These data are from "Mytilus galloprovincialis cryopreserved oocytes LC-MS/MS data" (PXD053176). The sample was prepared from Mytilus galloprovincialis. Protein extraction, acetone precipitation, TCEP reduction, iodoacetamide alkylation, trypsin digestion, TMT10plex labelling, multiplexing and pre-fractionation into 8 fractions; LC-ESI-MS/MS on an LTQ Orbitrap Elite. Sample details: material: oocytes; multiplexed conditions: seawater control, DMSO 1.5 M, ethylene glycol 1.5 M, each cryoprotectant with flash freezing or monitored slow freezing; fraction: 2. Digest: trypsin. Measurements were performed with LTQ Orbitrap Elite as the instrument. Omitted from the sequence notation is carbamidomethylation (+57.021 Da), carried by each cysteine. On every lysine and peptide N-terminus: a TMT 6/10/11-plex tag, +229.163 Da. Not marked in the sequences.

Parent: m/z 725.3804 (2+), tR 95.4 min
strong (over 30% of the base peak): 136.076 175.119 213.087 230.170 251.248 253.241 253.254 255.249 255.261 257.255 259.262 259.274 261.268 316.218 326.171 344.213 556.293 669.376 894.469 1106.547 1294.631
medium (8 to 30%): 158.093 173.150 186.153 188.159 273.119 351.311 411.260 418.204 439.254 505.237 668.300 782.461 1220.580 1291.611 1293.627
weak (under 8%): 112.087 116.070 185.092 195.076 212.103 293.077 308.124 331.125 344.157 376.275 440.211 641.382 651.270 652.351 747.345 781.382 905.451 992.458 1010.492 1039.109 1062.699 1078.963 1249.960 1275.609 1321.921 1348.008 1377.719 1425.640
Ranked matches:
#1 NPDLIYSGADR (0.99)
Modified residues: only the fixed ones
Theoretical neutral mass: 1448.7462 Da
Mass error: -0.0 ppm
Matched intensity: 47%
Cleavages seen: 7 of 10
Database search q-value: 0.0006
Protein's organism: Mytilus galloprovincialis
Neutral mass: 1448.746 Da
Stretches of unproven order: P2-D3, G8-D10
Annotated peaks: {"112.087": "Imm-R-NH3", "136.076": "Imm-Y", "158.093": "y(1)-NH3", "175.119": "y(1)", "230.170": "cleaved tag", "273.119": "y(2)-NH3", "308.124": "internal YSG", "316.218": "a(1)", "326.171": "internal PDL", "331.125": "internal SGAD", "344.157": "y(3)-NH3", "344.213": "b(1)", "418.204": "y(4)", "439.254": "internal PDLI", "505.237": "y(5)", "556.293": "b(3)", "641.382": "a(4)", "651.270": "y(6)-NH3", "652.351": "b(4)-NH3", "668.300": "y(6)", "669.376": "b(4)", "781.382": "y(7)", "782.461": "b(5)", "894.469": "y(8)", "1106.547": "y(10)"}